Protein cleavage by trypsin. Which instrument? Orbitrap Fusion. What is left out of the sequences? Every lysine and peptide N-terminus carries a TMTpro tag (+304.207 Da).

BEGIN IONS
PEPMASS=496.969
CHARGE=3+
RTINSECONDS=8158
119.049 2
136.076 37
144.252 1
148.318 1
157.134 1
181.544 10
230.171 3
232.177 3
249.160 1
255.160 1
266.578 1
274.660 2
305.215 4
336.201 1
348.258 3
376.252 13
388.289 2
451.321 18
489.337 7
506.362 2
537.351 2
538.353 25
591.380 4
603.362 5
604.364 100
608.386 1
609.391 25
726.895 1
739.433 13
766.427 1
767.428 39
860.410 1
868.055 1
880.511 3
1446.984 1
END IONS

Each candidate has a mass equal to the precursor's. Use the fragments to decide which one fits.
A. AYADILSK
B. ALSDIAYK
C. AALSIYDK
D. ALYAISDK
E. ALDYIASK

E. Matched b and y ion counts: 3 for A, 3 for B, 2 for C, 3 for D and 8 for E.

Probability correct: 99%
Peaks accounted for: imm Y = 136.076, whole tag = 305.215, a1 = 348.258, b1 = 376.252, y1 = 451.321, b2 = 489.337, y2 = 538.353, y3-H2O = 591.380, b3 = 604.364, y3 = 609.391, a4 = 739.433, b4 = 767.428, b5 = 880.511